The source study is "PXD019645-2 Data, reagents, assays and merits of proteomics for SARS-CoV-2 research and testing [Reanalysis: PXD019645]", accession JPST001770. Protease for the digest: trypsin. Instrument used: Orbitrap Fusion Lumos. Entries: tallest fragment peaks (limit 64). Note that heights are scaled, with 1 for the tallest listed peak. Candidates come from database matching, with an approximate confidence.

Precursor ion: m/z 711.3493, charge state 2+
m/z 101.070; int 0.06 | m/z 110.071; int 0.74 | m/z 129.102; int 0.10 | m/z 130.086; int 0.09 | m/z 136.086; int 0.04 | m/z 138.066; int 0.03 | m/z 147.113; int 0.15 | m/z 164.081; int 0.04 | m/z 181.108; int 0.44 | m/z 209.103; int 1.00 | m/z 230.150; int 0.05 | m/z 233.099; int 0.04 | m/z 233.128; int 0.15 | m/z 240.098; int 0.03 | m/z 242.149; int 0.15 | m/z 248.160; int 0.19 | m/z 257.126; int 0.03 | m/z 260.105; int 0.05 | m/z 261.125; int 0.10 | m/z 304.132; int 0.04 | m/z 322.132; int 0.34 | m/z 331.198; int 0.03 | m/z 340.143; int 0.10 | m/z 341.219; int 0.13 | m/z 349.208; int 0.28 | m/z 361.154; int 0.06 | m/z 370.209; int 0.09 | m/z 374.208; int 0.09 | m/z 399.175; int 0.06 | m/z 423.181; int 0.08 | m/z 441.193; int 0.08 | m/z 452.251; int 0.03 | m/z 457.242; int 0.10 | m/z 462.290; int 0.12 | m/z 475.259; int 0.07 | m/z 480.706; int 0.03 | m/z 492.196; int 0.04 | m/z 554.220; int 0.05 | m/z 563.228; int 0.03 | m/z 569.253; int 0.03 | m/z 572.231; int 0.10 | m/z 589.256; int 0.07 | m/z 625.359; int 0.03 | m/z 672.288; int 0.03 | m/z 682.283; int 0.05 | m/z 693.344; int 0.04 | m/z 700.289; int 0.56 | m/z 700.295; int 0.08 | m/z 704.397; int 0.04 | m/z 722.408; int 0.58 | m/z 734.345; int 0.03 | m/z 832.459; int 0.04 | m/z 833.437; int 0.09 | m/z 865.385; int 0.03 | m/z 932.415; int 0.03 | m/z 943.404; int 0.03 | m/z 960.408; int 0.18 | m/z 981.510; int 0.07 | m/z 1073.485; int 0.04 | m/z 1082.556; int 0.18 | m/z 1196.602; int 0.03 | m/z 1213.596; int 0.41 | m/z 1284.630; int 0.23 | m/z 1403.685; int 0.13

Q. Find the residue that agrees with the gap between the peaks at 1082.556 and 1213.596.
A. A residue mass of 131.040, that of methionine (M), matches the observed gap of 131.040.

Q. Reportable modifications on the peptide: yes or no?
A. No modifications to list.

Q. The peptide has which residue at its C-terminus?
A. Residue: lysine (K).

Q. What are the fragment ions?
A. 147.113 is y1 | 248.160 is y2 | 349.208 is y3 | 462.290 is y4 | 625.359 is y5 | 722.408 is y6 | 981.510 is y8 | 1082.556 is y9 | 1213.596 is y10 | 1284.630 is y11 | 209.103 is b2 | 340.143 is b3 | 441.193 is b4 | 572.231 is b5 | 700.289 is b6 | 399.175 is b7^2 | 960.408 is b8 | 480.706 is b8^2 | 1073.485 is b9 | 129.102 is y1-H2O | 130.086 is y1-NH3 | 230.150 is y2-H2O | 331.198 is y3-H2O | 704.397 is y6-H2O | 832.459 is y7-H2O | 833.437 is y7-NH3 | 322.132 is b3-H2O | 423.181 is b4-H2O | 554.220 is b5-H2O | 682.283 is b6-H2O | 181.108 is a2 | 932.415 is a8 | 233.128 is internal-PY-CO | 260.105 is internal-MQ | 261.125 is internal-PY | 304.132 is internal-AMT | 361.154 is internal-TMQ | 374.208 is internal-PYL | 492.196 is internal-MTMQ | 101.070 is imm. Q | 110.071 is imm. H

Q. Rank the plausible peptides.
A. {"HAMTMQPYLTTK": "99%"}

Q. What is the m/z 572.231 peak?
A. Ion: b5. m/z: 572.231. Corresponds to the first 5 residues (HAMTM), charge 1+.

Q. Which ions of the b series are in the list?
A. b2, b3, b4, b5, b6, b7, b8 and b9.

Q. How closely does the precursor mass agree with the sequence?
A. Theoretical m/z = 711.3494, thus error = -0.2 ppm.

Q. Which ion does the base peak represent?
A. Peak m/z 209.103 -> b2: the first 2 residues (HA), charge 1+.